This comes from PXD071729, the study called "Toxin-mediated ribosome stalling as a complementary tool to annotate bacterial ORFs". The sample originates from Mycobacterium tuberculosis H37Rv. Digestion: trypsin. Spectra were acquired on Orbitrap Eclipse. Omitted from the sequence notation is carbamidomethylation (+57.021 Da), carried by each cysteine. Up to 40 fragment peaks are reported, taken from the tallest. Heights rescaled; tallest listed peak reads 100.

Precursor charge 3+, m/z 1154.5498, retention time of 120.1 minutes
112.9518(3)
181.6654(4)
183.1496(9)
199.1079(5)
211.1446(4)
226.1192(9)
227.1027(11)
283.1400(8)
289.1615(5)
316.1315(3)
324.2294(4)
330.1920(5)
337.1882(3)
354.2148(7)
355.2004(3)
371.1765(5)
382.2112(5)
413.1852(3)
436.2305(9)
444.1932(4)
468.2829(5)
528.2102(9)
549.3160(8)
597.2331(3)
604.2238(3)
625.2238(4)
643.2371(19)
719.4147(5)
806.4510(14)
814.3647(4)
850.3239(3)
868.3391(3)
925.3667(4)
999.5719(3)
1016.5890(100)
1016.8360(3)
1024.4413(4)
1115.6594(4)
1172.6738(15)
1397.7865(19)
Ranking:
1. YCTPMSQCPILAPEWDDPQGVPISGILFGGR | 0.90
Modifications: only the fixed ones
Calculated mass: 3460.6254 Da
Mass error: +0.6 ppm
Bonds covered: 10 of 30
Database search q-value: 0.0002
Neutral mass: 3460.628 Da
Fragment annotation: {"183.1496": "int(PI-CO)", "199.1079": "int(TP)", "211.1446": "int(PI)", "226.1192": "int(PQ)", "227.1027": "int(PE)", "283.1400": "int(PQG)", "289.1615": "y3", "316.1315": "int(EW)", "324.2294": "int(PIL)", "355.2004": "int(PISG)", "371.1765": "int(CPI)", "382.2112": "int(PQGV)", "413.1852": "int(PEW)", "436.2305": "y4", "444.1932": "int(PMSQ)", "468.2829": "int(PISGI)", "528.2102": "int(PEWD)", "549.3160": "y5", "604.2238": "int(PMSQC)", "643.2371": "int(PEWDD)", "719.4147": "y7", "806.4510": "y8", "850.3239": "b7-H2O", "868.3391": "b7", "999.5719": "y10-NH3", "1016.5890": "y10", "1115.6594": "y11", "1172.6738": "y12", "1397.7865": "y14"}